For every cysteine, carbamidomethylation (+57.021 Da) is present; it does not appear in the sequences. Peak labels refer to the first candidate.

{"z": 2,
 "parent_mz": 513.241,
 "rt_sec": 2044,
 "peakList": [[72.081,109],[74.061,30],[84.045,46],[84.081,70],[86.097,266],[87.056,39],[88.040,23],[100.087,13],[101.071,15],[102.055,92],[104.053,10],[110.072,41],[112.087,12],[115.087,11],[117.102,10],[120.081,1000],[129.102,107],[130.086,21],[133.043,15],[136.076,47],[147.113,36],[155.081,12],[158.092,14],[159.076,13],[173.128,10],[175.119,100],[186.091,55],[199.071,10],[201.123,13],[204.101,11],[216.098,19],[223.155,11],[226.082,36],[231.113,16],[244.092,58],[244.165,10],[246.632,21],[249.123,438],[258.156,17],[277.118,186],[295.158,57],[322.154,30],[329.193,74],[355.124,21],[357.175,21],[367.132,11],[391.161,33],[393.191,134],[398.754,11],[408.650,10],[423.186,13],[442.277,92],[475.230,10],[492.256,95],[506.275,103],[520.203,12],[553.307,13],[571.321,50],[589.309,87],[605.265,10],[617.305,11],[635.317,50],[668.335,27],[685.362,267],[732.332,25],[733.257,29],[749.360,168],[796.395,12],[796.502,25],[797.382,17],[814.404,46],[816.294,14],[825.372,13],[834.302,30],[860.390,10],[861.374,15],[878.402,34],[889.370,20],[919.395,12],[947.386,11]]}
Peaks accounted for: immonium E-H2O at 84.045, immonium L/I at 86.097, immonium N at 87.056, immonium E at 102.055, immonium M at 104.053, immonium R-NH3 at 112.087, immonium F at 120.081, y1-NH3 at 158.092, y1 at 175.119, internal EN-CO at 216.098, internal EN-H2O at 226.082, internal EN at 244.092, a2 at 249.123, y2-CH4SO at 258.156, b2 at 277.118, y2 at 322.154, y3-CH4SO at 329.193, internal NEL at 357.175, b3 at 391.161, y3 at 393.191, y4-CH4SO at 442.277, y4 at 506.275, b4 at 520.203, y5-CH4SO at 571.321, y5-H2O at 617.305, y5 at 635.317, y6-CH4SO at 685.362, y6-NH3 at 732.332, y6 at 749.360, y7-CH4SO at 814.404, y7-H2O at 860.390, y7-NH3 at 861.374, y7 at 878.402
ID: FENELAM(+15.99)R (prob. 80%); or FENELSMR (prob. 20%)
Another sequence also explains some of the peaks.
Measured neutral mass: 1024.467 Da

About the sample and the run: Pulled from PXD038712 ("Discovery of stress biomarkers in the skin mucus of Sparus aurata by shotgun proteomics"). This sample is of Sparus aurata origin. Experimental condition: material: skin mucus; treatment: hypoxia. Digestion was done with trypsin. Note that the instrument was Q Exactive.